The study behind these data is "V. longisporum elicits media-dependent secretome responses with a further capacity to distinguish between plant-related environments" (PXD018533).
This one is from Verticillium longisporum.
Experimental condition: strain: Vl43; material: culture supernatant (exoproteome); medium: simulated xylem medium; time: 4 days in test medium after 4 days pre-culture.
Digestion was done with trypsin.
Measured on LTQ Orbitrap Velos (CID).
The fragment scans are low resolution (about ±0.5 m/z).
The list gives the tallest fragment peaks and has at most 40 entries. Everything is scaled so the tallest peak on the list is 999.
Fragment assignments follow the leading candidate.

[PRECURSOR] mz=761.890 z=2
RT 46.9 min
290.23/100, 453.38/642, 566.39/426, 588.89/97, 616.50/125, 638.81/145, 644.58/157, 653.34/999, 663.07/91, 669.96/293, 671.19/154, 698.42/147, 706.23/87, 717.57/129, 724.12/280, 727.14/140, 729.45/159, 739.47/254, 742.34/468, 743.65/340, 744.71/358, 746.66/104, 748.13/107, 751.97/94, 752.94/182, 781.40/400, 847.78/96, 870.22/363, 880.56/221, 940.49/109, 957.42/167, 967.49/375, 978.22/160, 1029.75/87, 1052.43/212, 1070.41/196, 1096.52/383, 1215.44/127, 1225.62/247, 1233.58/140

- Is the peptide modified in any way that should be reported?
  No, nothing to report.

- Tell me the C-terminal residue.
  The residue is arginine (R).

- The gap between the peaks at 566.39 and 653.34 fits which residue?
  Taking the difference yields 86.95, in agreement with serine (S), residue mass 87.03.

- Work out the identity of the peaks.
  290.23 is y2 | 453.38 is y3 | 566.39 is y4 | 653.34 is y5 | 781.40 is y6 | 880.56 is y7 | 967.49 is y8 | 1096.52 is y9 | 1225.62 is y10 | 669.96 is y11²⁺ | 742.34 is b7 | 870.22 is b8 | 957.42 is b9 | 1070.41 is b10 | 1233.58 is b11 | 717.57 is y12-H2O²⁺ | 940.49 is b9-NH3 | 1052.43 is b10-H2O | 752.94 is precursor-H2O²⁺

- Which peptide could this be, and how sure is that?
  ALLEESVQSLYDR
Assignment confidence: firm, 99%